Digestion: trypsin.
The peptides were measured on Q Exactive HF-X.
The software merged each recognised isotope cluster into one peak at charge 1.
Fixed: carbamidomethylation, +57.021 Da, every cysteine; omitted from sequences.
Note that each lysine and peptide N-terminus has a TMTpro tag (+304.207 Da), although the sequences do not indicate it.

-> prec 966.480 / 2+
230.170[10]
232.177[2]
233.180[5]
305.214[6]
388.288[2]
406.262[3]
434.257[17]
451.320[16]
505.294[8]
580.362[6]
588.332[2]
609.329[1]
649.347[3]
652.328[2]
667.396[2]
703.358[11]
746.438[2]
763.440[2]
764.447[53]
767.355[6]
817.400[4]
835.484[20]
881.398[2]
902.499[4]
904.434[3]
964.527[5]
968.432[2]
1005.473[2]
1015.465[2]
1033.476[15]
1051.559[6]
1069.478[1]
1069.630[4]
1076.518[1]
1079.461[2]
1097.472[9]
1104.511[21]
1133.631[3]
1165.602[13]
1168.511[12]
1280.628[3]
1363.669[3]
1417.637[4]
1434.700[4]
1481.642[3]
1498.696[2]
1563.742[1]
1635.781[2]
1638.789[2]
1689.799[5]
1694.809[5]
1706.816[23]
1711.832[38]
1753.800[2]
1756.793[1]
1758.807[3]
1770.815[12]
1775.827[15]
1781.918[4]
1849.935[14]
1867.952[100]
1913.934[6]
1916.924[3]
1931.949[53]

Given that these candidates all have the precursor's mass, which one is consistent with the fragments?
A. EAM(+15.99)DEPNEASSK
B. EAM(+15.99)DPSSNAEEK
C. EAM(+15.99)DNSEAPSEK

Answer C: EAM(+15.99)DNSEAPSEK. A count of matched b and y ions gives 9 for A, 10 for B and 19 for C.

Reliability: 0.99
Fragment ions: {"precursor": 1931.95, "y4": 764.45, "b8-CH4SO": 1104.51, "y5": 835.48, "b1": 434.26, "y1": 451.32, "b7-CH4SO": 1033.48, "y8": 1165.60, "b8": 1168.51, "b4-CH4SO": 703.36, "b7": 1097.47, "b2": 505.29, "whole tag": 305.21, "b4": 767.36, "y7": 1051.56, "y2": 580.36, "y6": 964.53, "b5-CH4SO": 817.40, "y11-CH4SO": 1434.70, "b11-CH4SO": 1417.64, "a1": 406.26, "y10-CH4SO": 1363.67, "y9": 1280.63, "b6-CH4SO": 904.43, "b11": 1481.64, "b3-CH4SO": 588.33, "b5": 881.40, "y3": 667.40, "b3": 652.33, "y4-H2O": 746.44, "b7-H2O": 1079.46, "y11": 1498.70, "b6": 968.43, "a7": 1069.48}